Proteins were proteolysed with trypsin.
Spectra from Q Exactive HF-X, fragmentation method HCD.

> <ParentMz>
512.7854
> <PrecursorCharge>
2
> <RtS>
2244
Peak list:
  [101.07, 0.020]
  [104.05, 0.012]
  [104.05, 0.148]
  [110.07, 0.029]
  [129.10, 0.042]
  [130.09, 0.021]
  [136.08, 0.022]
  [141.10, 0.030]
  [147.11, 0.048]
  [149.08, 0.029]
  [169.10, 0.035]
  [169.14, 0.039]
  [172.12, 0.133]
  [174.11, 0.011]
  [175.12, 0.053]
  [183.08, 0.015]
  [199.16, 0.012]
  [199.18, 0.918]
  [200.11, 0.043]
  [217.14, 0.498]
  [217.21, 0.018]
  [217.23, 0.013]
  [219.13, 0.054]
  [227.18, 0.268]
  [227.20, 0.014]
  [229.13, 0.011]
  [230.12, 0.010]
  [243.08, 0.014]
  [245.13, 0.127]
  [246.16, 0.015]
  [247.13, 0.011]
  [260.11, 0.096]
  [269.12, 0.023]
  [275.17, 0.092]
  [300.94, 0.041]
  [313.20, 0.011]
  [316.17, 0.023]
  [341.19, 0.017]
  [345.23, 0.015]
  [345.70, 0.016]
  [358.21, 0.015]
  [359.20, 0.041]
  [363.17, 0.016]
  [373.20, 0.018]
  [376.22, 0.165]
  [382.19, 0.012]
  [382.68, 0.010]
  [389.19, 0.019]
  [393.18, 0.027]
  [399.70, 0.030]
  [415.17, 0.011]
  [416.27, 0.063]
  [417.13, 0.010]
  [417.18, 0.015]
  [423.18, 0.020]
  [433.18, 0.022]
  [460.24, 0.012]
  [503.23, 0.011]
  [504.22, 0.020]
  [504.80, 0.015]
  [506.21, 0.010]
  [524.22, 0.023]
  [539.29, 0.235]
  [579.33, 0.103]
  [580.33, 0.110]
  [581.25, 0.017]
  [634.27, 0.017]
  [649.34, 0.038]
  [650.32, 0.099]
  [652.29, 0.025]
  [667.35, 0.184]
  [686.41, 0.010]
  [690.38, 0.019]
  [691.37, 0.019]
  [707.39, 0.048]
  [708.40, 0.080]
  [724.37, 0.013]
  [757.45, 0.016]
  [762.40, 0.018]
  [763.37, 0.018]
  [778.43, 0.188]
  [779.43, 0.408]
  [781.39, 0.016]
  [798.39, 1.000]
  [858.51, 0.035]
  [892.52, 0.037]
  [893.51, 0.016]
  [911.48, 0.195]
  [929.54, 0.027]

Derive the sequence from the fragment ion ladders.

The neutral mass is 1023.556 Da for the 2+ precursor at m/z 512.7854.

y series, reading in from the C-terminus, initial value water plus a proton (19.018):
y1 147.11: +128.09 = K
y ion 275.17: +128.06 = a gap that fits Q, or A + G (order open)
y ion 376.22: +101.05 = T
y ion 539.29: +163.07 = Y
y ion 667.35: +128.06 = Q
y ion 798.39: +131.04 = M
y ion 911.48: +113.09 = L/I
Mass difference, last y ion to MH+: 113.08 = L/I

With a proton (1.007) as the starting point, the b ladder from the N-terminus reads:
b2 227.18: +226.17 = possibly L/I + L/I
b ion 649.34: +422.16 = residues not identified by this step

That gives LLMQYT<gap 128.06>K; these steps do not settle the rest. Leu and Ile weigh the same, so both are written L.

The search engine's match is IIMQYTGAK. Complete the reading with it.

The gap of 128.06 is GA, calculated 128.059.
Whole peptide: calculated 1023.542 Da, measured 1023.556.

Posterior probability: 99%
Identified fragments: 101.07 immonium Q, 104.05 immonium M, 129.10 y1-H2O, 130.09 y1-NH3, 136.08 immonium Y, 147.11 y1, 199.18 a2, 227.18 b2, 230.12 internal TGA, 260.11 internal MQ, 275.17 y3, 358.21 y4-H2O, 359.20 y4-NH3, 373.20 internal IMQ, 376.22 y4, 393.18 internal QYT, 399.70 y7++, 423.18 internal MQY, 524.22 internal MQYT, 539.29 y5, 649.34 b5, 650.32 y6-NH3, 667.35 y6, 798.39 y7, 911.48 y8
Probable second peptide in the scan: MIAQYAVAR (2+, m/z 511.78): 175.12 y1, 245.13 b2, 316.17 b3, 345.23 y3, 416.27 y4, 579.33 y5, 707.39 y6, 778.43 y7